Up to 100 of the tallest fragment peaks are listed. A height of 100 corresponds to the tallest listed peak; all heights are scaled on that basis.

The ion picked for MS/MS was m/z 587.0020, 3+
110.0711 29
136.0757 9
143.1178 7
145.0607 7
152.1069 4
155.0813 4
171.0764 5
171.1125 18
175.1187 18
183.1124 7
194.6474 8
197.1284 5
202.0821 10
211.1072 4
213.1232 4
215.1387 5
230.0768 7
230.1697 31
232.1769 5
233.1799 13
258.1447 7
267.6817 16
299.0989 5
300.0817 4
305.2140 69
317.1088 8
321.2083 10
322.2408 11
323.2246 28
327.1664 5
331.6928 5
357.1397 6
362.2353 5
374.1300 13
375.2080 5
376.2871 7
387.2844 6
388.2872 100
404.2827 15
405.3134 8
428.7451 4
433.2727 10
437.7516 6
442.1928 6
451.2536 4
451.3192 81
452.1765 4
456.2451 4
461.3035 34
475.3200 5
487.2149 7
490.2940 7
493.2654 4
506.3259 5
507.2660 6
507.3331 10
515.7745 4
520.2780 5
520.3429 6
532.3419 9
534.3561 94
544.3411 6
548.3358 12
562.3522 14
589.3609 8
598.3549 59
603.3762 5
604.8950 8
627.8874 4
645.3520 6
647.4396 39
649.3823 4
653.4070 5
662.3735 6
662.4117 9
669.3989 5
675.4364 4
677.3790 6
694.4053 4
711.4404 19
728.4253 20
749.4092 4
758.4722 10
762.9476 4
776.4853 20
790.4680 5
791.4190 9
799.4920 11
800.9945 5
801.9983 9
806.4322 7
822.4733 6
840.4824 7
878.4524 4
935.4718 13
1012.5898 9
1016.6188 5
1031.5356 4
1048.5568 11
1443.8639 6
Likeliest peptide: LGSNDK(tmtpro)EIM(ox)K(tmtpro)
Chance of being right: 99%
Could also be: nothing close
Chemical formula: C63[13C]14H133N15[15N]4O24S | Precursor mass error: -0.1 ppm | Explained intensity: 38% | Bond coverage: 8 of 9 | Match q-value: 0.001 | From protein: Tubulointerstitial nephritis antigen-like (TINAGL1, Q9GZM7) | Protein's organism: Homo sapiens | Observed mass: 1757.984 Da
Annotation: 534.36 y2-CH4SO, 451.32 y1, 305.21 cleaved tag, 598.35 y2, 647.44 y3-CH4SO, 776.49 y4-CH4SO, 711.44 y3, 171.11 b2, 1048.56 b7, 662.41 y6-CH4SO^2+, 143.12 a2, 840.48 y4, 258.14 b3, 487.21 b5, 822.47 y4-H2O, 1031.54 b7-NH3, 627.89 y5-H2O^2+, 515.77 b7-H2O^2+, 451.25 b6-H2O^2+, 694.41 y6^2+

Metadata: Sampled organism(s): Homo sapiens. Peptides were generated by digestion with trypsin. MS/MS on Orbitrap Exploris 480, fragmentation by HCD.